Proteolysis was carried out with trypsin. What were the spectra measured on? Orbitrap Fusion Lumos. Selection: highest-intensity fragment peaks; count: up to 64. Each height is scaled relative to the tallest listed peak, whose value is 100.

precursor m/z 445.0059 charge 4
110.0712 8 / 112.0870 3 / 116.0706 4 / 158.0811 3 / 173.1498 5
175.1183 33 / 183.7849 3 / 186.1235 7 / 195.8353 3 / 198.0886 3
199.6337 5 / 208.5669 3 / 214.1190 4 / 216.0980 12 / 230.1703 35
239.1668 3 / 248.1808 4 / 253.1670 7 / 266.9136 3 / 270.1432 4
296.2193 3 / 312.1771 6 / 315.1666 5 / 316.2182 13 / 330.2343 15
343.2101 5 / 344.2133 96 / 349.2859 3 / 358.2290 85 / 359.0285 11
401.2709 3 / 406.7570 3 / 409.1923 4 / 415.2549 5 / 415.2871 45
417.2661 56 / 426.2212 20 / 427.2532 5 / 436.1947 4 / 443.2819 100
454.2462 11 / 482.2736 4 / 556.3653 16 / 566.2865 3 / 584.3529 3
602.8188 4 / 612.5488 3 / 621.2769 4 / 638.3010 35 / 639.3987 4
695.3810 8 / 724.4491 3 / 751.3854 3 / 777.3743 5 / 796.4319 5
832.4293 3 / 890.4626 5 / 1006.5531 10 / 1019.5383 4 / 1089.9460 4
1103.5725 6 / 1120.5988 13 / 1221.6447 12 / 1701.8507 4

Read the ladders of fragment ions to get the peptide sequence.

The neutral mass is 1775.994 Da for the 4+ precursor at m/z 445.0059.

y fragments, read from the C-terminus, starting with one water and one proton (19.018):
y1 175.1183: +156.1005 = R
y2 312.1771: +137.0588 = H
y3 426.2212: +114.0441 = N
y5 638.3010: +212.0798 = a gap consistent with D + P
y 1006.5531: +368.2521 = residues left unassigned
y 1120.5988: +114.0457 = N
y 1221.6447: +101.0459 = T
Last y -> MH+ (whole peptide): 555.36 = residues left unassigned

b series, read from the N-terminus, starting from a proton (1.007):
b1 344.2133: +343.2060 = N with the terminal +229.16
b2 443.2819: +99.0686 = V
b3 556.3653: +113.0834 = L/I

That gives (tmt)-NVLTN<gap 368.2521><gap 212.0798>NHR; these steps do not settle the rest. L stands for leucine or isoleucine, which have the same mass.

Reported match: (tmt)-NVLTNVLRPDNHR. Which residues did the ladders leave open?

368.2521: VLR, 368.254 by calculation
212.0798: PD, 212.080 by calculation
The peptide's calculated mass is 1775.996 Da.

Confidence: very strong
Peak identities: 175.1183 y1+ +R, 312.1771 y2+ +H, 426.2212 y3+ +N, 638.3010 y5+ +PD, 454.2462 y7++ +LR, 1006.5531 y8+ +V, 1120.5988 y9+ +N, 1221.6447 y10+ +T, 344.2133 b1+ +(tmt)-N, 443.2819 b2+ +V, 556.3653 b3+ +L, 409.1923 y3-NH3+, 621.2769 y5-NH3+, 777.3743 y6-NH3+, 890.4626 y7-NH3+, 1103.5725 y9-NH3+, 602.8188 y10-NH3++, 639.3987 b4-H2O+, 316.2182 a1+, 415.2871 a2+, 186.1235 internal-NV-CO, 198.0886 internal-TN-H2O, 214.1190 internal-NV, 216.0980 internal-TN, 315.1666 internal-TNV, 482.2736 internal-LRPD, 110.0712 Imm-H, 112.0870 Imm-R-NH3, 230.1703 tag ion